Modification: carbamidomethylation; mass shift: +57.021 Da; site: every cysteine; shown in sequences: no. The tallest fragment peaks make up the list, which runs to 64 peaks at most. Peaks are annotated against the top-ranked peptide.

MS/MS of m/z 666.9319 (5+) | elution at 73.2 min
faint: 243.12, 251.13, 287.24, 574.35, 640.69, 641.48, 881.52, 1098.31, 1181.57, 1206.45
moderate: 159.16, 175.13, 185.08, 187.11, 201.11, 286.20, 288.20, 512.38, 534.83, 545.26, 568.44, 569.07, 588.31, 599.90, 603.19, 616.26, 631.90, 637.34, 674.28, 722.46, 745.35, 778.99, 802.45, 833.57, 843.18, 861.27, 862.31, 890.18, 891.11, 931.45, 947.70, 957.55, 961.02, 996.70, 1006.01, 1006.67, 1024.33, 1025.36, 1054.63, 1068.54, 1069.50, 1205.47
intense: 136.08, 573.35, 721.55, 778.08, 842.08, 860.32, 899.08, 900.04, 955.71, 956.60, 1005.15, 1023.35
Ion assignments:
136.08,immonium Y
175.13,y1
288.20,b2
512.38,b8^2+
534.83,y9^2+
545.26,b4
573.35,y5
574.35,y5 M+1
588.31,a5
599.90,y15^3+
616.26,b5
674.28,y6
745.35,b6
802.45,y7
842.08,y14^2+
860.32,b7
861.27,b7 M+1
899.08,y15^2+
931.45,y8
955.71,y16^2+
1005.15,y17^2+
1023.35,b8
1024.33,b8 M+1
1054.63,y18^2+
1068.54,y9
1069.50,y9 M+1
1098.31,y19^2+
1181.57,y10
1205.47,b10-H2O
Proposed sequence: RMPCAEDYLSVVLNQ[+0.9840]LCVLHEKTPVSDR
Match probability: 0.20
Alternatives: RMPCAEDYLSVVLN[+0.9840]QLCVLHEKTPVSDR, probability 0.05
The doubt is over which residue is modified.

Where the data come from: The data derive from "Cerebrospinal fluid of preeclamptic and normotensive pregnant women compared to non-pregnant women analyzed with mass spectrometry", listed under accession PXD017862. Species: Homo sapiens. CSF (1 mL) taken before anesthetic administration, centrifuged within one hour, stored at -80 °C; label-free LC-MS/MS on an Orbitrap Fusion Lumos. The sample: material: cerebrospinal fluid; clinical group: non-pregnant. The digest was prepared with trypsin. MS instrument: Orbitrap Fusion Lumos | fragmentation: HCD. The fragment scans are low resolution (about ±0.5 m/z).